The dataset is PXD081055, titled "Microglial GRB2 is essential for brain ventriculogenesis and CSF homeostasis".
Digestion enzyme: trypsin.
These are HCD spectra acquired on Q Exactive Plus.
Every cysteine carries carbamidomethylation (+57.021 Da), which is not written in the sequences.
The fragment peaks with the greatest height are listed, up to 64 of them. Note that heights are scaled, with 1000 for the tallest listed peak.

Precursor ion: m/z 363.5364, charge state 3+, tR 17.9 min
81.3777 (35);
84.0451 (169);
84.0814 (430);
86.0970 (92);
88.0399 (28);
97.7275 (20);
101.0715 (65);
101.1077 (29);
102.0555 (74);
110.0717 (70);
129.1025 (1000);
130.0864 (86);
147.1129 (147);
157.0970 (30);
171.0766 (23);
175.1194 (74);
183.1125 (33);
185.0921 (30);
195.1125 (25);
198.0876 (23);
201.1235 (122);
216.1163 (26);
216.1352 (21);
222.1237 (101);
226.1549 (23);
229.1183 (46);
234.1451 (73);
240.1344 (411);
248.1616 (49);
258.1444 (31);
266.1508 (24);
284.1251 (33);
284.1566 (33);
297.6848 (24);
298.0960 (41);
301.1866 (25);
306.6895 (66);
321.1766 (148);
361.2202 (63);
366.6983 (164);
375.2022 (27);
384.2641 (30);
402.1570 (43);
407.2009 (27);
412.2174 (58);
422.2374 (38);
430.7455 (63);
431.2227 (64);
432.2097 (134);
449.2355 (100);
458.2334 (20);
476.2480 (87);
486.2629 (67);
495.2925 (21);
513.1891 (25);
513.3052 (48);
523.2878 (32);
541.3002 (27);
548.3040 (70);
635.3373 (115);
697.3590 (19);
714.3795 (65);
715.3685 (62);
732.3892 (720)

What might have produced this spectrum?
VEKPSVQSSK
How sure: confident
Not ruled out: none in contention

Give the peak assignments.
129.1025 [y1-18], 732.3892 [y7], 84.0814 [K-17 immonium], 240.1344 [int. EK-18], 84.0451 [E-18 immonium], 366.6983 [y7^2+], 321.1766 [y3], 147.1129 [y1], 432.2097 [y4-17], 201.1235 [a2], 635.3373 [y6], 449.2355 [y4], 130.0864 [y1-17], 102.0555 [E immonium], 234.1451 [y2], 548.3040 [y5], 486.2629 [y9-18^2+], 714.3795 [y7-18], 101.0715 [Q immonium], 431.2227 [y4-18], 430.7455 [y8^2+], 715.3685 [y7-17], 412.2174 [int. PSVQ], 513.3052 [a5], 229.1183 [b2], 523.2878 [b5-18], 258.1444 [int. EK], 157.0970 [int. PS-28], 185.0921 [int. PS], 101.1077 [K immonium], 541.3002 [b5], 216.1163 [y4-18^2+], 226.1549 [int. KP], 216.1352 [y2-18]

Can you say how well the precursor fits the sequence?
Using the theoretical m/z of 363.5364, one obtains an error of 0.0 ppm.

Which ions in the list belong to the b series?
b2 and b5.

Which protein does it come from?
Microtubule-associated protein 6 (Map6, Q7TSJ2), residues 503 to 512.

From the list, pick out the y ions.
y1, y2, y3, y4, y5, y6, y7 and y8.